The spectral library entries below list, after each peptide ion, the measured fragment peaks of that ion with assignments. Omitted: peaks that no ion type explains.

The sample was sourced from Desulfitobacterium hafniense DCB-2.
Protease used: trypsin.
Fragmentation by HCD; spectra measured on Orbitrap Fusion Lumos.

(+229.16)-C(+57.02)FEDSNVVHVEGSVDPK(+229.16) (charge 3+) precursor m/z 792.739
	110.072 = 0.323 imm H
	202.083 = 0.016 int(SN)
	209.140 = 0.124 int(VH-CO)
	230.171 = 0.174 intact tag
	237.136 = 0.120 int(VH)
	336.204 = 0.022 int(VVH)
	348.168 = 0.043 int(HVE-H2O)
	362.208 = 0.027 a1+
	366.179 = 0.014 int(HVE)
	376.278 = 0.091 y1+
	390.203 = 0.068 b1+
	473.331 = 1.000 y2+
	509.278 = 0.017 a2+
	537.272 = 0.065 b2+
	588.358 = 0.040 y3+
	598.830 = 0.011 y9++
	638.320 = 0.016 a3+
	659.311 = 0.031 b9++
	666.315 = 0.086 b3+
	687.427 = 0.013 y4+
	774.459 = 0.010 y5+
	781.342 = 0.219 b4+
	831.481 = 0.045 y6+
	840.379 = 0.015 a5+
	850.364 = 0.045 b5-H2O+
	868.374 = 0.132 b5+
	942.513 = 0.017 y7-H2O+
	954.422 = 0.091 a6+
	960.523 = 0.068 y7+
	964.407 = 0.042 b6-H2O+
	982.417 = 0.583 b6+
	1053.491 = 0.095 a7+
	1059.593 = 0.040 y8+
	1081.486 = 0.328 b7+
	1152.559 = 0.021 a8+
	1163.529 = 0.013 b8-NH3+
	1180.555 = 0.221 b8+
	1196.651 = 0.017 y9+
Est. probability: 99%

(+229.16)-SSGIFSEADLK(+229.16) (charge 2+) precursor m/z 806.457
	120.081 = 0.028 imm F
	217.083 = 0.025 int(SE)
	230.171 = 1.000 intact tag
	258.146 = 0.024 int(SGI)
	288.120 = 0.014 int(SEA)
	289.208 = 0.127 a1+
	316.115 = 0.018 int(EAD)
	317.204 = 0.196 b1+
	376.241 = 0.100 a2+
	376.277 = 0.389 y1+
	386.225 = 0.025 b2-H2O+
	403.147 = 0.028 int(SEAD)
	404.236 = 0.150 b2+
	433.263 = 0.063 a3+
	443.248 = 0.026 b3-H2O+
	461.258 = 0.468 b3+
	489.362 = 0.862 y2+
	546.347 = 0.396 a4+
	574.343 = 0.469 b4+
	587.362 = 0.021 y3-NH3+
	604.389 = 0.152 y3+
	675.427 = 0.216 y4+
	693.416 = 0.110 a5+
	721.411 = 0.303 b5+
	780.449 = 0.044 a6+
	786.459 = 0.023 y5-H2O+
	790.433 = 0.047 b6-H2O+
	797.451 = 0.106 parent-H2O++
	804.470 = 0.102 y5+
	808.444 = 0.187 b6+
	873.492 = 0.031 y6-H2O+
	891.501 = 0.230 y6+
	909.492 = 0.127 a7+
	919.476 = 0.062 b7-H2O+
	937.486 = 0.306 b7+
	980.528 = 0.021 a8+
	1008.524 = 0.163 b8+
	1020.559 = 0.027 y7-H2O+
	1038.571 = 0.284 y7+
	1105.541 = 0.058 b9-H2O+
	1123.551 = 0.850 b9+
	1151.654 = 0.048 y8+
	1208.671 = 0.090 y9+
	1236.635 = 0.117 b10+
	1277.700 = 0.020 y10-H2O+
	1295.708 = 0.098 y10+
Est. probability: 99%

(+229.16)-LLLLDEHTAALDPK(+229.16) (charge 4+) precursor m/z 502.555
	102.055 = 0.013 imm E
	110.072 = 0.307 imm H
	145.098 = 0.012 int(TA-CO)
	173.093 = 0.022 int(TA)
	221.104 = 0.062 int(HT-H2O)
	229.119 = 0.048 int(LD)
	230.171 = 0.242 intact tag
	237.169 = 0.655 y2++
	239.115 = 0.042 int(HT)
	244.130 = 0.013 int(TAA)
	245.078 = 0.012 int(DE)
	249.099 = 0.039 int(EH-H2O)
	267.110 = 0.080 int(EH)
	294.683 = 0.015 y3++
	300.157 = 0.012 int(ALD)
	310.152 = 0.016 int(HTA)
	315.261 = 0.049 a1+
	343.256 = 0.139 b1+
	350.147 = 0.043 int(EHT-H2O)
	359.251 = 0.015 y1-NH3+
	368.158 = 0.023 int(EHT)
	376.278 = 0.854 y1+
	381.190 = 0.025 int(HTAA)
	382.137 = 0.022 int(DEH)
	428.346 = 0.023 a2+
	439.196 = 0.016 int(EHTA)
	456.341 = 0.240 b2+
	473.331 = 1.000 y2+
	483.185 = 0.018 int(DEHT)
	523.318 = 0.021 b7-H2O++
	532.324 = 0.270 b7++
	541.430 = 0.022 a3+
	569.425 = 0.241 b3+
	573.842 = 0.376 b8-H2O++
	582.848 = 0.305 b8++
	588.359 = 0.029 y3+
	609.361 = 0.258 b9-H2O++
	618.367 = 0.156 b9++
	644.880 = 0.057 b10-H2O++
	653.885 = 0.166 b10++
	682.510 = 0.087 b4+
	758.935 = 0.012 b12-H2O++
	759.437 = 0.014 b12-H2O++ M+1
	767.942 = 0.013 b12++
	797.537 = 0.540 b5+
	898.585 = 0.086 a6+
	926.580 = 0.577 b6+
	1035.645 = 0.012 a7+
	1063.639 = 0.018 b7+
Est. probability: 99%